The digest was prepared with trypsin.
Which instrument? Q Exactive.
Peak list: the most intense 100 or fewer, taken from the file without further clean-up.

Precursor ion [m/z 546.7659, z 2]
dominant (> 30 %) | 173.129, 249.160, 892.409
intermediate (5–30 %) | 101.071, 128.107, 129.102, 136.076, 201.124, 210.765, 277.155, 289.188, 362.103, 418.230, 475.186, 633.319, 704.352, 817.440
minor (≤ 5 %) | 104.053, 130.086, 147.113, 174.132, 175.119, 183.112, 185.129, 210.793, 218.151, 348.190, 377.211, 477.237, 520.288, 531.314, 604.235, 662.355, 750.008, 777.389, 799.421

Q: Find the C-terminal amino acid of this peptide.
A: Lysine, K.

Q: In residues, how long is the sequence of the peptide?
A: It has 10 residues.

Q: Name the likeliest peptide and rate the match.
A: TVDDMIEAAK [0.99]

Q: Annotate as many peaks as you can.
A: 104.05 M immonium, 129.10 y1-H2O, 130.09 y1-NH3, 147.11 y1, 173.13 a2, 174.13 a2 isotope, 183.11 b2-H2O, 201.12 b2, 218.15 y2, 289.19 y3, 362.10 internal-DDM, 418.23 y4, 475.19 internal-DDMI, 531.31 y5, 662.36 y6, 777.39 y7, 892.41 y8

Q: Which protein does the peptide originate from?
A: Pyridoxine kinase (pdxK, P39610), residues 156 to 165.